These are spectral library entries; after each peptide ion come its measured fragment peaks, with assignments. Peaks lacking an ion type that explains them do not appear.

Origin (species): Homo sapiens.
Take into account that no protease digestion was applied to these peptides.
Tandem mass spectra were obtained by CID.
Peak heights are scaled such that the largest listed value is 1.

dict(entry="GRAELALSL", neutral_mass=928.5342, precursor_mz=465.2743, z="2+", peaks=[
    (201.123,0.11,"y2-H2O"),
    (219.134,0.48,"y2"),
    (332.217,0.09,"y3"),
    (385.208,0.15,"int AELA"),
    (390.721,0.24,"b8-H2O(2+)"),
    (399.725,0.60,"b8(2+)"),
    (527.293,0.11,"b5"),
    (598.331,0.38,"b6"),
    (711.415,1.00,"b7"),
    (780.437,0.13,"b8-H2O"),
    (798.448,0.32,"b8")
])
How sure: good, 95%

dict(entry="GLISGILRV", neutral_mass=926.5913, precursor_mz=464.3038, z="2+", peaks=[
    (143.118,0.04,"a2"),
    (171.113,0.02,"b2"),
    (201.123,0.02,"int IS"),
    (274.187,0.12,"y2"),
    (284.197,0.12,"b3"),
    (343.234,0.01,"a4"),
    (353.218,0.02,"b4-H2O"),
    (370.244,0.05,"y3-NH3"),
    (371.228,0.15,"b4"),
    (379.250,0.22,"y7(2+)"),
    (387.271,0.17,"y3"),
    (396.758,0.06,"b8-H2O(2+)"),
    (405.763,1.00,"b8(2+)"),
    (410.239,0.02,"b5-H2O"),
    (428.250,0.04,"b5"),
    (500.355,0.08,"y4"),
    (523.323,0.03,"b6-H2O"),
    (541.334,0.14,"b6"),
    (557.377,0.25,"y5"),
    (626.395,0.02,"y6-H2O"),
    (644.409,0.49,"y6"),
    (654.419,0.11,"b7"),
    (757.493,0.10,"y7"),
    (810.520,0.29,"b8")
])
How sure: firm, 99%